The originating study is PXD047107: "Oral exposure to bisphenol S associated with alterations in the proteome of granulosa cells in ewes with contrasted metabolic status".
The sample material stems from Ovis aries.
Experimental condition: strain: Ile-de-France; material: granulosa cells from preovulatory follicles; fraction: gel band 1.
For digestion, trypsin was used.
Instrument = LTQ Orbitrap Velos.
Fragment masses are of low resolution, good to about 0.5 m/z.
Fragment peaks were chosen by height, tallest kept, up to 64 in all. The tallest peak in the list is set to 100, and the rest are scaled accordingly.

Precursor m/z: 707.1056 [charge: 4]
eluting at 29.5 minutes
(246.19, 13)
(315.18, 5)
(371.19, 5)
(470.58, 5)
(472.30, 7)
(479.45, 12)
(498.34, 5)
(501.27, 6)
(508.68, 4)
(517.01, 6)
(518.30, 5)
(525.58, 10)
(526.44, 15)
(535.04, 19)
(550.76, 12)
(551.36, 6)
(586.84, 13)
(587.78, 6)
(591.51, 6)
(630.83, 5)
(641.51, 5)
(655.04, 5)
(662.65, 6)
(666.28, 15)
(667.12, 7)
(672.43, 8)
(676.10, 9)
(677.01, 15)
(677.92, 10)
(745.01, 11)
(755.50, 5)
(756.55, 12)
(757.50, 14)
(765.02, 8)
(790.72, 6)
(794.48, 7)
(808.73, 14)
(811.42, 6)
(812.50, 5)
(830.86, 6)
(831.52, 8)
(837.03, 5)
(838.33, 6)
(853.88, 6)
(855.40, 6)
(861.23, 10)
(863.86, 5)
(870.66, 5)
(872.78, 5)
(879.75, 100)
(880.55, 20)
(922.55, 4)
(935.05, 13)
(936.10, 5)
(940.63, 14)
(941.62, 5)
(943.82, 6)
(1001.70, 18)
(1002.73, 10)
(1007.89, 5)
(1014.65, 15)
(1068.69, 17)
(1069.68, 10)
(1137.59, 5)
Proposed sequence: KGKPNTGQEQPGDSATEVPFREPEVK
Est. probability: 99%
PTMs: none; Monoisotopic mass: 2824.3992 Da; Matched intensity: 46%; Bonds covered: 9 of 25; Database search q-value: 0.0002
What each peak is:
(246.19, 13) (y2)
(315.18, 5) (none)
(371.19, 5) (none)
(470.58, 5) (none)
(472.30, 7) (none)
(479.45, 12) (none)
(498.34, 5) (none)
(501.27, 6) (none)
(508.68, 4) (none)
(517.01, 6) (none)
(518.30, 5) (none)
(525.58, 10) (b5)
(526.44, 15) (none)
(535.04, 19) (b10 2+)
(550.76, 12) (none)
(551.36, 6) (none)
(586.84, 13) (y16 3+)
(587.78, 6) (none)
(591.51, 6) (none)
(630.83, 5) (none)
(641.51, 5) (none)
(655.04, 5) (none)
(662.65, 6) (none)
(666.28, 15) (y11 2+)
(667.12, 7) (none)
(672.43, 8) (y18 3+)
(676.10, 9) (none)
(677.01, 15) (none)
(677.92, 10) (none)
(745.01, 11) (y13 2+)
(755.50, 5) (none)
(756.55, 12) (none)
(757.50, 14) (y6)
(765.02, 8) (none)
(790.72, 6) (none)
(794.48, 7) (none)
(808.73, 14) (none)
(811.42, 6) (none)
(812.50, 5) (none)
(830.86, 6) (none)
(831.52, 8) (none)
(837.03, 5) (none)
(838.33, 6) (none)
(853.88, 6) (none)
(855.40, 6) (none)
(861.23, 10) (b24 3+)
(863.86, 5) (none)
(870.66, 5) (none)
(872.78, 5) (none)
(879.75, 100) (y16 2+)
(880.55, 20) (none)
(922.55, 4) (b9-H2O)
(935.05, 13) (none)
(936.10, 5) (none)
(940.63, 14) (b9)
(941.62, 5) (b9 M+1)
(943.82, 6) (y17 2+)
(1001.70, 18) (y8)
(1002.73, 10) (y8 M+1)
(1007.89, 5) (none)
(1014.65, 15) (none)
(1068.69, 17) (b10)
(1069.68, 10) (b10 M+1)
(1137.59, 5) (none)